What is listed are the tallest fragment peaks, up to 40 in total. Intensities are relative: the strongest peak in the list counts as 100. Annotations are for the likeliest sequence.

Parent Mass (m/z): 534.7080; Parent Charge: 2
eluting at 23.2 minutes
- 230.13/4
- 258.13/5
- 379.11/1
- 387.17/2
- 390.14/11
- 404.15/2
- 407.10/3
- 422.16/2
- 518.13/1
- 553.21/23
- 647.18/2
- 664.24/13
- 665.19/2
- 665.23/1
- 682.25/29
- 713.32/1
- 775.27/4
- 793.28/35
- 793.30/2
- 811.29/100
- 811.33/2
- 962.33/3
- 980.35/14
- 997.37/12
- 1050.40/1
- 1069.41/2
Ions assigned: 230.13 (a_2); 258.13 (b_2); 379.11 (int YY[+79.9663]-CO); 387.17 (b_3); 390.14 (y_2); 404.15 (int EEY-H2O); 407.10 (int YY[+79.9663]); 422.16 (int EEY); 553.21 (y_3); 664.24 (y_4-H2O); 665.19 (int EEYY[+79.9663]); 665.23 (y_4-NH3); 682.25 (y_4); 793.28 (y_5-H2O); 811.29 (y_5); 980.35 (y_6-NH3); 997.37 (y_6)
Peptide call: AWEEYY[+79.9663]K
Confidence in the match: 95%
Also possible: none found
Formula: C48H62N9O17P
Monoisotopic mass: 1067.4001 Da
Mass error: +1.2 ppm
Neutral mass: 1067.401 Da
Residues the ladder does not order: Y6-K7

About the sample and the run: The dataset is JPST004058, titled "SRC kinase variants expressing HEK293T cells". Derived from Homo sapiens. Experimental condition: strain: HEK293T; material: cell lysate; extract: TiO2 phosphopeptide enrichment. The digestion used trypsin.